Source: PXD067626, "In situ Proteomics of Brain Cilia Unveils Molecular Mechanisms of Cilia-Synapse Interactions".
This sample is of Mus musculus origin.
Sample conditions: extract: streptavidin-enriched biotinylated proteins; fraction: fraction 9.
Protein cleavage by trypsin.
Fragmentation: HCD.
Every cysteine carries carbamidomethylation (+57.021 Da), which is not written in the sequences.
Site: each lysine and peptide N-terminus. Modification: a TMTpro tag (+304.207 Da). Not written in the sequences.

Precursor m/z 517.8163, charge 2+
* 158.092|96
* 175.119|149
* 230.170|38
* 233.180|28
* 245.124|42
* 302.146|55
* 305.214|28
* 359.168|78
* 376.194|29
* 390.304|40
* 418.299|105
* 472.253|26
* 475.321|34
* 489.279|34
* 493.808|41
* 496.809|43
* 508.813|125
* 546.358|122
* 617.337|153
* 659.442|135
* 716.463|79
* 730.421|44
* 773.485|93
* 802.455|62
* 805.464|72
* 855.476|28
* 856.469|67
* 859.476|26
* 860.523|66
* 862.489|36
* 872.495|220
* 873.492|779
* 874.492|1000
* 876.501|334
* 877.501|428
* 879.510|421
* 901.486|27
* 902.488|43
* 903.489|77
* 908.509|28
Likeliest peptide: LGALGGSR
Assignment confidence: high
Competing matches: -
PTMs: only the fixed ones; Molecular formula: C38[13C]7H80N12[15N]2O13; Monoisotopic mass: 1033.6205 Da; Error: -2.4 ppm; Bond coverage: 7 of 7; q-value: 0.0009; Neutral mass: 1033.618 Da
Assigned peaks:
* 158.092|96 y1-NH3
* 175.119|149 y1
* 230.170|38 ?
* 233.180|28 ?
* 245.124|42 y2-NH3
* 302.146|55 y3-NH3
* 305.214|28 whole tag
* 359.168|78 y4-NH3
* 376.194|29 y4
* 390.304|40 a1
* 418.299|105 b1
* 472.253|26 y5-NH3
* 475.321|34 b2
* 489.279|34 y5
* 493.808|41 ?
* 496.809|43 ?
* 508.813|125 precursor-H2O^2
* 546.358|122 b3
* 617.337|153 y7
* 659.442|135 b4
* 716.463|79 b5
* 730.421|44 ?
* 773.485|93 b6
* 802.455|62 ?
* 805.464|72 ?
* 855.476|28 ?
* 856.469|67 ?
* 859.476|26 ?
* 860.523|66 b7
* 862.489|36 ?
* 872.495|220 ?
* 873.492|779 ?
* 874.492|1000 ?
* 876.501|334 ?
* 877.501|428 ?
* 879.510|421 ?
* 901.486|27 ?
* 902.488|43 ?
* 903.489|77 ?
* 908.509|28 ?